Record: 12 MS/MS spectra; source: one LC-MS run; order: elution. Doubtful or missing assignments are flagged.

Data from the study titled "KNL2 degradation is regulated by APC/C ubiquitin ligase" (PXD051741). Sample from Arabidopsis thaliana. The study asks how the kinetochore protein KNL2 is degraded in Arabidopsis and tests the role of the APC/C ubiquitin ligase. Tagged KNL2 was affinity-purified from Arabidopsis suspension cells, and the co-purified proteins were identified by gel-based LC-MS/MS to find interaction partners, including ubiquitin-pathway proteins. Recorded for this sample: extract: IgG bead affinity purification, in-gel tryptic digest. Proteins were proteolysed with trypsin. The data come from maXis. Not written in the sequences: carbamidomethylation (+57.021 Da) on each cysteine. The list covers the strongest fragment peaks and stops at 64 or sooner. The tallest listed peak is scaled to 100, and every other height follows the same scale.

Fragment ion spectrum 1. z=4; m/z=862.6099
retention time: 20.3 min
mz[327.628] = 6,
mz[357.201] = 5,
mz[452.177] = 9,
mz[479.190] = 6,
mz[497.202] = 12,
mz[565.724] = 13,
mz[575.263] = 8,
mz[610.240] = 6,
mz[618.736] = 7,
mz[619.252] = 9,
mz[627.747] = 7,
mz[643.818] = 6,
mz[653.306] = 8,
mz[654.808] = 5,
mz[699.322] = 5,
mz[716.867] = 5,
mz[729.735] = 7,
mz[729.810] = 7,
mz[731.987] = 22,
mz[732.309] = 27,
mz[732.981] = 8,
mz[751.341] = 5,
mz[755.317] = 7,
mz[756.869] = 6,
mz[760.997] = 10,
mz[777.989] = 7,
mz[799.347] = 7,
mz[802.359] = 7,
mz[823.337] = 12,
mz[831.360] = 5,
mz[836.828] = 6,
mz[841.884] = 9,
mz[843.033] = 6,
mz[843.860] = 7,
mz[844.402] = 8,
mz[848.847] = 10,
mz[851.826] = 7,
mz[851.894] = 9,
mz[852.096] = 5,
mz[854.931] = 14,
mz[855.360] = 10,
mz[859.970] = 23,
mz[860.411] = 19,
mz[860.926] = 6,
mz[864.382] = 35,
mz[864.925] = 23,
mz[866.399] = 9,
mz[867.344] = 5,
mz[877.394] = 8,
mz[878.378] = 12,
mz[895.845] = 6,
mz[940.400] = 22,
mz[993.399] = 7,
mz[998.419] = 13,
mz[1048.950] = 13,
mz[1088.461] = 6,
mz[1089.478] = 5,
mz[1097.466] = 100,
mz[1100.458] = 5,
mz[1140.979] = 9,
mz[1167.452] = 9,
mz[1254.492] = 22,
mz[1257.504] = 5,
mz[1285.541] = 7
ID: KEESTSSEDSSSPTDESQNDGSAEKEESDEVK, 0.90
Modifications: none
Share of listed intensity explained: 42%
Stretches of unproven order: K1-T5, S6-E8, D15-E16, S17-K32
Annotation: 1097.466 [y20++], 732.309 [b7-NH3], 1254.492 [b12], 731.987 [y20+++], 1048.950 [y19++], 998.419 [y18++], 497.202 [b9++], 878.378 [b8], 848.847 [b16++], 760.997 [y21+++], 1140.979 [y21++], 1167.452 [b11], 575.263 [b5], 618.736 [b12-H2O++], 993.399 [b9], 627.747 [b12++], 1285.541 [y24++], 1088.461 [y20-H2O++]

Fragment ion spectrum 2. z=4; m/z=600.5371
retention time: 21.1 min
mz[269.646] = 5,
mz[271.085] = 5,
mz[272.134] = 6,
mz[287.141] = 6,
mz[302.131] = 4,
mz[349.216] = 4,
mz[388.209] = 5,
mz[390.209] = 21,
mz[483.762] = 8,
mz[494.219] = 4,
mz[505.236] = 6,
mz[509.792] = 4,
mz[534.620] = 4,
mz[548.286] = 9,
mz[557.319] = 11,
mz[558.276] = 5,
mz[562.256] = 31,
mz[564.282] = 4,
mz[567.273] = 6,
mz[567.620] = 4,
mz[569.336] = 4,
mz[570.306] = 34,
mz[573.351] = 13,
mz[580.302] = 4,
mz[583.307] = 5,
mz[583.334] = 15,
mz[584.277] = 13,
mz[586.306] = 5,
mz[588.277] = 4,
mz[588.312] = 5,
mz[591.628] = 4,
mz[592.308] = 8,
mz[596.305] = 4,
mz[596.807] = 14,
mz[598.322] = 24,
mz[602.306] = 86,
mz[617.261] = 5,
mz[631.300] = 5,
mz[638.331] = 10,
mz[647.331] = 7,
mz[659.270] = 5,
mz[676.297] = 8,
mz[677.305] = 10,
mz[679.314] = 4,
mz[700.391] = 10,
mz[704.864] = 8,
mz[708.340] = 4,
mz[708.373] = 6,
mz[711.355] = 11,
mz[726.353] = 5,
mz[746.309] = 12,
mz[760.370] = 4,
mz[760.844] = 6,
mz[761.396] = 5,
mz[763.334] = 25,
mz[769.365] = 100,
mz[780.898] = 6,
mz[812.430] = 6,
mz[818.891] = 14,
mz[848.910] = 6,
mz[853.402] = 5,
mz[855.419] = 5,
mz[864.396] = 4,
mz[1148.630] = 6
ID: REQLGRPEPETEDVSNGDTNR, 0.90
Modifications: none
Share of listed intensity explained: 40%
Stretches of unproven order: R1-E8, P9-E10, E12-D13, T19-R21
Annotation: 769.365 [b13++], 562.256 [y5], 763.334 [y7], 390.209 [y3], 596.807 [b10++], 818.891 [b14++], 746.309 [y7-NH3], 638.331 [b11-H2O++], 483.762 [b8++], 676.297 [y6], 647.331 [b11++], 760.844 [b13-NH3++], 505.236 [y4], 272.134 [y2-NH3], 853.402 [b15-H2O++], 659.270 [y6-NH3]

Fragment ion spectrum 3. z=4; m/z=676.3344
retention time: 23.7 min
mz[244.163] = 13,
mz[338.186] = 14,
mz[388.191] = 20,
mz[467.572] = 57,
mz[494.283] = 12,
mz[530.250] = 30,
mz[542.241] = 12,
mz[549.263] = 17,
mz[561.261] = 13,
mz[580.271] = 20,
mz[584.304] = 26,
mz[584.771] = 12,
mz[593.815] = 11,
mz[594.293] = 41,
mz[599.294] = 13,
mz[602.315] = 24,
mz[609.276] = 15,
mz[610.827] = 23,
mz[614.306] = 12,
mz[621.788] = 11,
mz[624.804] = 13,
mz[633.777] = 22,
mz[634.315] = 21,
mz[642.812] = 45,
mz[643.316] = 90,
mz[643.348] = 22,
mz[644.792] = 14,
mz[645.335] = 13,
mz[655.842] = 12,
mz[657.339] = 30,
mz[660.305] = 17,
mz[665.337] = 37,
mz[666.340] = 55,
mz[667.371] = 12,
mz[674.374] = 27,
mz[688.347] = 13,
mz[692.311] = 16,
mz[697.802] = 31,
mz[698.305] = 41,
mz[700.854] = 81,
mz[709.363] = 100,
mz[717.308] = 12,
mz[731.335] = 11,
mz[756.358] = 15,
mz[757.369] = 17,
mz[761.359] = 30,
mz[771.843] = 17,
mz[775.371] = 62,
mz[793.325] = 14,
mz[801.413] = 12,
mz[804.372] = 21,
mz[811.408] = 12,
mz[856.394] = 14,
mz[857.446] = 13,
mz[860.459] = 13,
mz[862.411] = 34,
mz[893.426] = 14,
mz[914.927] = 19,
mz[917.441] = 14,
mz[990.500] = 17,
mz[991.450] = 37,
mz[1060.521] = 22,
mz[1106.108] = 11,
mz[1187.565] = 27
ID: SHLRPPGNISGSQSPPVESPGSYHSK, 0.90
Modifications: none
Share of listed intensity explained: 39%
Stretches of unproven order: S1-L3, P5-S12, P16-V17, P20-K26
Annotation: 643.316 [b19+++], 700.854 [b14-H2O++], 775.371 [y7], 666.340 [b13++], 642.812 [y12++], 594.293 [y11++], 991.450 [y9], 862.411 [y8], 657.339 [b13-H2O++], 1187.565 [y11], 602.315 [b12++], 388.191 [y7++], 660.305 [y6-H2O], 757.369 [y7-H2O], 338.186 [b3], 614.306 [b18+++], 494.283 [b4]

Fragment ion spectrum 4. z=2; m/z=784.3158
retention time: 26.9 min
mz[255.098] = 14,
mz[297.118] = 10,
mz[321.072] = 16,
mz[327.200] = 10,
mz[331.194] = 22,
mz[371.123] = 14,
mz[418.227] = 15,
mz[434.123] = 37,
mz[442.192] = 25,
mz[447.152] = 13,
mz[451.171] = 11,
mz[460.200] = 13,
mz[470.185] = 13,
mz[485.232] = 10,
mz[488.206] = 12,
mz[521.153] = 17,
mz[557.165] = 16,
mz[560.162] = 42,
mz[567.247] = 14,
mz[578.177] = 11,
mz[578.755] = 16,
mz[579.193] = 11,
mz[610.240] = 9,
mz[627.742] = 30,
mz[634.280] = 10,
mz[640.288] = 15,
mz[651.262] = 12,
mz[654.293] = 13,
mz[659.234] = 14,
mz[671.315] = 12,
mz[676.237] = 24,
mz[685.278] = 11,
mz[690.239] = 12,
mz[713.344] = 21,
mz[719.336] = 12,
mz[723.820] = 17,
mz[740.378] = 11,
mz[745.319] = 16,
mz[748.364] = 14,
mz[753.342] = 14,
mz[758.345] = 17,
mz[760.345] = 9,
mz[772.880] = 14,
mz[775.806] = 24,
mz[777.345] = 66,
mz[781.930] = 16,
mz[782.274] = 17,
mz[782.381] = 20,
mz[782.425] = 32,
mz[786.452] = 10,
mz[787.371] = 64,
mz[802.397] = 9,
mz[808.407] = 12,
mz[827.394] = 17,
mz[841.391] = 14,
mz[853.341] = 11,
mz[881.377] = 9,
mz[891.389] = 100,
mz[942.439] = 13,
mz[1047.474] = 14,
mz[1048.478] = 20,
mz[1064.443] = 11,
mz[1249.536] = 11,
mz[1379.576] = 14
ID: (ac)-M(ox)EDSGVNPM(ox)DSPSK, 0.99
Modifications: acetylation on the N-terminus, oxidation on M1 and oxidation on M9
Share of listed intensity explained: 37%
Stretches of unproven order: M1-E2, P8-D10, P12-K14
Annotation: 891.389 [y8], 777.345 [y7], 560.162 [b5-H2O], 434.123 [b3], 775.806 [precursor-NH3++], 331.194 [y3], 713.344 [y7-CH4SO], 521.153 [b4], 827.394 [y8-CH4SO], 418.227 [y4], 255.098 [b2-CH4SO], 1047.474 [y10], 659.234 [b6-H2O], 447.152 [int. PM(ox)DS], 578.177 [b5], 1249.536 [y12]

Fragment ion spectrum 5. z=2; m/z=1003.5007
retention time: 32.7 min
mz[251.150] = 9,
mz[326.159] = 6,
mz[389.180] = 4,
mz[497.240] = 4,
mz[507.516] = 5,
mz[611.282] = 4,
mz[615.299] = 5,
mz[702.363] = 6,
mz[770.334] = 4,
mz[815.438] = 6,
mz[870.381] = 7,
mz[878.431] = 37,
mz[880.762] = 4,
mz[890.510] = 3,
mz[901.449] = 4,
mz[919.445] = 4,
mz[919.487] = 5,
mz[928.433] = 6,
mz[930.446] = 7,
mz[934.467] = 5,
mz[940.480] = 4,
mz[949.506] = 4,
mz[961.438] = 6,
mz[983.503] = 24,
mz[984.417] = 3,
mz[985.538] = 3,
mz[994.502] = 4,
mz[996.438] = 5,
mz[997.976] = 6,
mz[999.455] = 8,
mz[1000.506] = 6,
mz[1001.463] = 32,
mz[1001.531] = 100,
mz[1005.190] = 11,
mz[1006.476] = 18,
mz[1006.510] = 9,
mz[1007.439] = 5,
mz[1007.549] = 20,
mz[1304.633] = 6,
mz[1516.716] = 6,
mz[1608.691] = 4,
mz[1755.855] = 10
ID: HLPQYEHGTQLPDLETK, 0.90
Modifications: none
Share of listed intensity explained: 22%
Stretches of unproven order: H1-L2, P3-Q10, P12-D13, L14-T16
Annotation: 878.431 [y15++], 1755.855 [y15], 251.150 [b2], 930.446 [b16++], 1516.716 [b13], 815.438 [y7], 702.363 [y6], 1304.633 [b11], 389.180 [int. PQY], 994.502 [precursor-H2O++]

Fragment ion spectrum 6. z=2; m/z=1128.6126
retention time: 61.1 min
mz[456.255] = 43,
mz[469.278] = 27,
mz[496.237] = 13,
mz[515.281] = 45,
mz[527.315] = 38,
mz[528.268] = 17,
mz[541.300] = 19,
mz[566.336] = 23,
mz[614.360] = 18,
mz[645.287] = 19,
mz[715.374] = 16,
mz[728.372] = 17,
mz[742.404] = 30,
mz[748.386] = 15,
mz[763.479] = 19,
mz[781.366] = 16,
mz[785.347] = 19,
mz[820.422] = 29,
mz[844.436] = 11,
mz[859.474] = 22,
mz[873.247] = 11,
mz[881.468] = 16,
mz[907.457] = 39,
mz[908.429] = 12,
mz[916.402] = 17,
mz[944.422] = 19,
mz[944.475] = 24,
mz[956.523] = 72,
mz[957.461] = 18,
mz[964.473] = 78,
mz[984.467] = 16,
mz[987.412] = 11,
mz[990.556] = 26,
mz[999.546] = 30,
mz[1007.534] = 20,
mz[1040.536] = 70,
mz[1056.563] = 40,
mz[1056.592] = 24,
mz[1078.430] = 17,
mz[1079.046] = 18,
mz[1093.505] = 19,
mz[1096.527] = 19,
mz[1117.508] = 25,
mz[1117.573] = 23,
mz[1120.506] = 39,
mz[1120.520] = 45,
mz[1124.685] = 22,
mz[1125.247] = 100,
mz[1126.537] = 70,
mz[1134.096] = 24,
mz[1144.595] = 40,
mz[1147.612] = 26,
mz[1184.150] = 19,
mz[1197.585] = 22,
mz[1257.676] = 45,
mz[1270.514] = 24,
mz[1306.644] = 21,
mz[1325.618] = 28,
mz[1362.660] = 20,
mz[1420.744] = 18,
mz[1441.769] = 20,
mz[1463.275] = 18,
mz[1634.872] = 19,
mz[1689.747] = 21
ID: VQSLVSQSGILSLQEDGNLLR, 0.90
Modifications: none
Share of listed intensity explained: 16%
Stretches of unproven order: V1-V5, S6-Q7, S8-I10, S12-L13, Q14-R21
Annotation: 1040.536 [y9-NH3], 1257.676 [y11], 1144.595 [y10], 527.315 [b5], 742.404 [b7], 999.546 [b10], 944.475 [y8]

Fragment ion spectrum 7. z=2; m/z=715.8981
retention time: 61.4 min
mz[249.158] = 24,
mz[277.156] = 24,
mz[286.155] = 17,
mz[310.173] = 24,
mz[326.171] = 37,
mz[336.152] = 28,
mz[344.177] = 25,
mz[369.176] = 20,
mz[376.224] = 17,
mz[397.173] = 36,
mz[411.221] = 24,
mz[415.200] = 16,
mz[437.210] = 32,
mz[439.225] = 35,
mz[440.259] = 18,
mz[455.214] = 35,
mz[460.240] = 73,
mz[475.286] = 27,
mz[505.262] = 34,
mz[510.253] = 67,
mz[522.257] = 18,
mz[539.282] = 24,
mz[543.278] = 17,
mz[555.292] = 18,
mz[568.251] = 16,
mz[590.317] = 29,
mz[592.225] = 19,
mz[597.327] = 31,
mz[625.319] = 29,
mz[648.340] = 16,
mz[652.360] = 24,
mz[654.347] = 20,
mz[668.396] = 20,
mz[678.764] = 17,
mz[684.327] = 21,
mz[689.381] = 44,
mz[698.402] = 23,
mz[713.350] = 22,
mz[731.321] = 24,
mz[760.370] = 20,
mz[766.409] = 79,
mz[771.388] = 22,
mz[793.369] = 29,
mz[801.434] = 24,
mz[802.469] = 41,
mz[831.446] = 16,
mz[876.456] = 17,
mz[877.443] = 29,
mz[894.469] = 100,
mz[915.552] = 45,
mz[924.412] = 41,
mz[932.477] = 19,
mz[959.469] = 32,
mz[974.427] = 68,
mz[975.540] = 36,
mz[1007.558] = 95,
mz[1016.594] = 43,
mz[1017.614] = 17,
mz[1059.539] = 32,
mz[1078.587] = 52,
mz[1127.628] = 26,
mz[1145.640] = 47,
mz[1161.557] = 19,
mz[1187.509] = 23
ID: VWETLLVDLNTK, 0.99
Modifications: none
Share of listed intensity explained: 17%
Stretches of unproven order: V1-W2, L9-K12
Annotation: 1145.640 [y10], 915.552 [y8], 689.381 [y6], 1016.594 [y9], 802.469 [y7], 590.317 [y5], 475.286 [y4], 1127.628 [y10-H2O], 286.155 [b2], 415.200 [b3]

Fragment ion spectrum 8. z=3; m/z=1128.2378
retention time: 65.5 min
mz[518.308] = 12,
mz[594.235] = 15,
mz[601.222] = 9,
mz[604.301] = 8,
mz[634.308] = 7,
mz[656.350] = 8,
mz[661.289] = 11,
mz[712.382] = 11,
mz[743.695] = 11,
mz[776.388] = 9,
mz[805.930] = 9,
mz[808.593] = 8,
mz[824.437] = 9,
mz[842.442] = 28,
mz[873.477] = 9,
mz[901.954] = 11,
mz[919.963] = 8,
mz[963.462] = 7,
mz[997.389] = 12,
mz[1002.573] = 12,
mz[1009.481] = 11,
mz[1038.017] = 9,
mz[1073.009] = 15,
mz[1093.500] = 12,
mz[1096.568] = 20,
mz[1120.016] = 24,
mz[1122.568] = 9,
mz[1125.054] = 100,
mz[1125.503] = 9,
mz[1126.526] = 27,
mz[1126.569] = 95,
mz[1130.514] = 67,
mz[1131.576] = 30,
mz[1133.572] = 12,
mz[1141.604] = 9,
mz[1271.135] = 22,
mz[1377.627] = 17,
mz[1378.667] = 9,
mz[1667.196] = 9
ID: IWSPTASVPSIVAGGSAGPATANVVEVMESNQQK, 0.60
Annotation: 842.442 [b8], 1271.135 [y26++], 1073.009 [y22++], 1122.568 [y23++], 824.437 [b8-H2O], 604.301 [y5], 656.350 [b6], 963.462 [y8]

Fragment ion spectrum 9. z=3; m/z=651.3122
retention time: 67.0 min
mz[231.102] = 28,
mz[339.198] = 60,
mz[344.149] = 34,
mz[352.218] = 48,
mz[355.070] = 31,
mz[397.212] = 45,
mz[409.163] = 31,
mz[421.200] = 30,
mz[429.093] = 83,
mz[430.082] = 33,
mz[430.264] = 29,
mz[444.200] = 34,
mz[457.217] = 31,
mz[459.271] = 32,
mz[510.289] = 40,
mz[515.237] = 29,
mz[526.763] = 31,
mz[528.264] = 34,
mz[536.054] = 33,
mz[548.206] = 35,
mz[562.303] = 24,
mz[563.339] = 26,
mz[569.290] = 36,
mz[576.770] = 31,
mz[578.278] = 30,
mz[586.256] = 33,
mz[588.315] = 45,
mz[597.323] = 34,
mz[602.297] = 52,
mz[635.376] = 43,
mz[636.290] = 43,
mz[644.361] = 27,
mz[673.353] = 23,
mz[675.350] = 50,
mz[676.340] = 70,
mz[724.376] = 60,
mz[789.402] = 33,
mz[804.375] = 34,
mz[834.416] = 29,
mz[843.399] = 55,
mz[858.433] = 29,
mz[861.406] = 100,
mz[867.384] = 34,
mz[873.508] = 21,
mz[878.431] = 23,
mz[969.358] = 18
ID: GPELLTM(ox)WFGESEANVR, 0.85
Modifications: oxidation on M7
Share of listed intensity explained: 23%
Stretches of unproven order: G1-L4, T6-F9, A14-R17
Annotation: 861.406 [y8], 843.399 [y8-H2O], 675.350 [y6], 588.315 [y5], 397.212 [b4], 510.289 [b5], 804.375 [y7], 459.271 [y4]

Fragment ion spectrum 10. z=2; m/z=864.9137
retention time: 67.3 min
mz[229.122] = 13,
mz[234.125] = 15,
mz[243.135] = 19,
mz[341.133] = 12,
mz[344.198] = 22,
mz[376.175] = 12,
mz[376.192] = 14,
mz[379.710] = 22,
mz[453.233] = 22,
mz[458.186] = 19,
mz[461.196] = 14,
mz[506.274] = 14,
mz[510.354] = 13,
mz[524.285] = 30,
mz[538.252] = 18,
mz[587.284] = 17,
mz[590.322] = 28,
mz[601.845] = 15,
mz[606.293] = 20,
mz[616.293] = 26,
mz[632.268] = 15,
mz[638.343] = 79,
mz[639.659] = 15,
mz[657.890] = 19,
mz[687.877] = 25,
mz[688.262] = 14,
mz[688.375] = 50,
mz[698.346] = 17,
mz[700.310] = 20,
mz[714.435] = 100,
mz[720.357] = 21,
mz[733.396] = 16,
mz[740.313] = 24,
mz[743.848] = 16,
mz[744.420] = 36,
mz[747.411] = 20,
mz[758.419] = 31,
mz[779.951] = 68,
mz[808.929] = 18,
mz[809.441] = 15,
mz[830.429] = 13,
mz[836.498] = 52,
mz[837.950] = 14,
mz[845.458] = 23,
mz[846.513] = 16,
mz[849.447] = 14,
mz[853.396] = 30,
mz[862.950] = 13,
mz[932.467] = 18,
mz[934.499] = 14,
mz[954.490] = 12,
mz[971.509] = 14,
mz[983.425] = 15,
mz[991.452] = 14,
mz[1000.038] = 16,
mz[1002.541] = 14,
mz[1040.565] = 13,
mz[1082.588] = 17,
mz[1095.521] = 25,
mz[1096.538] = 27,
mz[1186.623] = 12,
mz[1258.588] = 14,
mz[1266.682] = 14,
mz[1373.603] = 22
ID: ELIDYLEISDEDFK, 0.99
Modifications: none
Share of listed intensity explained: 16%
Stretches of unproven order: E1-L2, L6-E7, S9-D10, E11-K14
Annotation: 853.396 [y7], 616.293 [b5-H2O], 1095.521 [y9], 740.313 [y6], 1373.603 [y11], 453.233 [b4-H2O], 243.135 [b2], 538.252 [y4], 743.848 [y12++], 1258.588 [y10], 971.509 [b8-H2O]

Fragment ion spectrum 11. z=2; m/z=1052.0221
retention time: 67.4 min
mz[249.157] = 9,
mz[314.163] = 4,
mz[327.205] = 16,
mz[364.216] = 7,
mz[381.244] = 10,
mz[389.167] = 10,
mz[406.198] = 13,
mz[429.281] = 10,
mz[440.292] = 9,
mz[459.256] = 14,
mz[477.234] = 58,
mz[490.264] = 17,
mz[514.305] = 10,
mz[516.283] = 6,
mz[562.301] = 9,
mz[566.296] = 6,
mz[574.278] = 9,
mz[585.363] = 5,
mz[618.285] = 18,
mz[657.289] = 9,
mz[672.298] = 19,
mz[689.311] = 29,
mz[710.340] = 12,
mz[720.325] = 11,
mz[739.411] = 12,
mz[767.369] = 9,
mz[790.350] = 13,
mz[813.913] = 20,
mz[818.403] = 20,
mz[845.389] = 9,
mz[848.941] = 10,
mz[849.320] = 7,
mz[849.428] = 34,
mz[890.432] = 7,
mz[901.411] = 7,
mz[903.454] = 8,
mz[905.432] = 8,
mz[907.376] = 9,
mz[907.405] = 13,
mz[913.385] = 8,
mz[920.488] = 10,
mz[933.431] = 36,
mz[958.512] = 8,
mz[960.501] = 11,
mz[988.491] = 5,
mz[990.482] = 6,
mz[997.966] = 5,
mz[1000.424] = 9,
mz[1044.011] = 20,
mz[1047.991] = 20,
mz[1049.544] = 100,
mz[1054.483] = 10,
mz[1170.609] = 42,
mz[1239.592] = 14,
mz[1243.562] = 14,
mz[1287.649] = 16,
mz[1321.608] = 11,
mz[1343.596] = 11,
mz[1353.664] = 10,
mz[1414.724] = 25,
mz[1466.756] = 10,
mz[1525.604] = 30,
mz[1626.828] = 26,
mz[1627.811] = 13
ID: LYEAPDPFPALASIAEQDR, 0.90
Modifications: none
Share of listed intensity explained: 36%
Stretches of unproven order: L1-E3, P7-F8, P9-A12, S13-I14, A15-R19
Annotation: 477.234 [b4], 1170.609 [y11], 933.431 [b8], 849.428 [y16++], 689.311 [b6], 1626.828 [y15], 1414.724 [y13], 813.913 [y15++], 818.403 [y7], 618.285 [y5], 406.198 [b3], 574.278 [b5], 249.157 [a2], 905.432 [y17-NH3++]

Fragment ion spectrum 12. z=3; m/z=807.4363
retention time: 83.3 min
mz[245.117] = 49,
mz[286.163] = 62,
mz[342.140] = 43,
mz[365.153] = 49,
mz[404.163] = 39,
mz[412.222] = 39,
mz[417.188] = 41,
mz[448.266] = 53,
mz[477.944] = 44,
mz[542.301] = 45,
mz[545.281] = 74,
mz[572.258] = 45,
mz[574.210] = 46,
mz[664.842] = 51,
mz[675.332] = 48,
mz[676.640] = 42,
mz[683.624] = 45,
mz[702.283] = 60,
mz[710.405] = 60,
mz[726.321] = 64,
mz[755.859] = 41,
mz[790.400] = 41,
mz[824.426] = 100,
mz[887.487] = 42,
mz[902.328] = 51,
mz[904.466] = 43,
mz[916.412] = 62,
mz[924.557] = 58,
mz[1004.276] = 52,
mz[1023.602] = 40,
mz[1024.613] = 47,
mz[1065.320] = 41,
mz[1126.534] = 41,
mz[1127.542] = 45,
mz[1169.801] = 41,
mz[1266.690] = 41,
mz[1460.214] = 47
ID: VIEAQEDMPILSAVTLYSSLLK, 0.60
Annotation: 916.412 [b8], 710.405 [y6], 924.557 [y8], 1024.613 [y9 13C], 1127.542 [b10 13C], 1126.534 [b10], 1023.602 [y9]